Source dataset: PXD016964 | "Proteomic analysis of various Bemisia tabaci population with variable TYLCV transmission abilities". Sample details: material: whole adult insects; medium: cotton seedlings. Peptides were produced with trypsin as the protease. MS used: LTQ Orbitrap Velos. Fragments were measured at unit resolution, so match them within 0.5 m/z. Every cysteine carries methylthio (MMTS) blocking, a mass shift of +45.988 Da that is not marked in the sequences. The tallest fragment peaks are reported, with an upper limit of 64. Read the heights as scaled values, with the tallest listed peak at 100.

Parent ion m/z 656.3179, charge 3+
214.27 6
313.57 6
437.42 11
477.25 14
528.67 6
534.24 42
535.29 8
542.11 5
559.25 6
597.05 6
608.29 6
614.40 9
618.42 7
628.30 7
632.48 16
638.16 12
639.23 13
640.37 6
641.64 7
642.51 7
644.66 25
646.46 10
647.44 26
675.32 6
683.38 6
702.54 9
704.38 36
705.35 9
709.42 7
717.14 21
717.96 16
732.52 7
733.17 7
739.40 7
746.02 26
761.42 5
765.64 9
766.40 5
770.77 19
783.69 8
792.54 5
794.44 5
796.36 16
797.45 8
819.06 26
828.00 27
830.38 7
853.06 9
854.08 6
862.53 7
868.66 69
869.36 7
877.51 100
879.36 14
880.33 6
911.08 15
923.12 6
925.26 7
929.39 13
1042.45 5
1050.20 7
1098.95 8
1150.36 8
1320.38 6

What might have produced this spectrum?
NVVACAAGFVDGLGLGDNTK
Reliability: firm
Other contenders: nothing close

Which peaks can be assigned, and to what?
477.25 y4, 534.24 y5, 647.44 y6, 704.38 y7, 618.42 y12^2, 792.54 y16^2, 828.00 y17^2, 877.51 y18^2, 214.27 b2, 675.32 b7, 879.36 b9, 632.48 b13^2, 746.02 b16^2, 911.08 b19^2, 819.06 y17-H2O^2, 868.66 y18-H2O^2, 794.44 b17-H2O^2, 535.29 y5 iso1, 705.35 y7 iso1, 880.33 b9 iso1

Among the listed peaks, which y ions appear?
y4, y5, y6, y7, y12, y16, y17 and y18.

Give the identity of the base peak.
mz=877.51; ion=y18^2; description=the last 18 residues (VACAAGFVDGLGLGDNTK), charge 2+

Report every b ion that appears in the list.
b2, b7, b9, b13, b16 and b19.